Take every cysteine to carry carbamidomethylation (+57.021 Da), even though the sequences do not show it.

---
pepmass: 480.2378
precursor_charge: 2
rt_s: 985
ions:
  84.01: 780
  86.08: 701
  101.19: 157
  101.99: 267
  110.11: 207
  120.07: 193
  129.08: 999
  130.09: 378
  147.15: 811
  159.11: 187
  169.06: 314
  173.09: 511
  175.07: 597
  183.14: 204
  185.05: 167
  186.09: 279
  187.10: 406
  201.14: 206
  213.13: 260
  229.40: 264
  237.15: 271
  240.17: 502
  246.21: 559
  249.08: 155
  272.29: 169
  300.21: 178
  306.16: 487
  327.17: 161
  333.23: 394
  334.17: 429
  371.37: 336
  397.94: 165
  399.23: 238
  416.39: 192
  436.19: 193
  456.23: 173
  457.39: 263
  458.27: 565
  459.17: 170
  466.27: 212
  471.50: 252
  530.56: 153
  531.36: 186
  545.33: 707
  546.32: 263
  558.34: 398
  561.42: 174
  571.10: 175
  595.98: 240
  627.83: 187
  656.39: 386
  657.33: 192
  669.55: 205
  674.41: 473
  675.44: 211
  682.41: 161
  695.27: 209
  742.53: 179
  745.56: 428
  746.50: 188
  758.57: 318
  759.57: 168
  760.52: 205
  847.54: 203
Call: EGVESPDVK [0.99]
Mods: none
Elemental formula: C40H66N10O17
Theoretical neutral mass: 958.4607 Da
Mass error: +0.3 ppm
Backbone bonds with an ion: 6 of 8
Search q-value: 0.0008
Protein match: Myosin head (Motor domain) domain-containing protein (TGME49_291020, S8F3J9)
Neutral mass: 958.461 Da
Residues the ladder does not order: E1-G2, P6-D7
Annotation: 101.99 is a1+, 129.08 is y1-H2O+, 147.15 is y1+, 159.11 is a2+, 169.06 is b2-H2O+, 187.10 is b2+, 246.21 is y2+, 458.27 is y4+, 459.17 is y4+ 13C, 471.50 is precursor-H2O++, 545.33 is y5+, 546.32 is y5+ 13C, 674.41 is y6+, 675.44 is y6+ 13C

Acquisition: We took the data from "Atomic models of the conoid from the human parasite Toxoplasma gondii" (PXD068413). The biological source of the sample is Toxoplasma gondii. The digestion used trypsin. Data were collected on Orbitrap Eclipse. Low-resolution MS/MS; allow 0.5 m/z on fragment masses.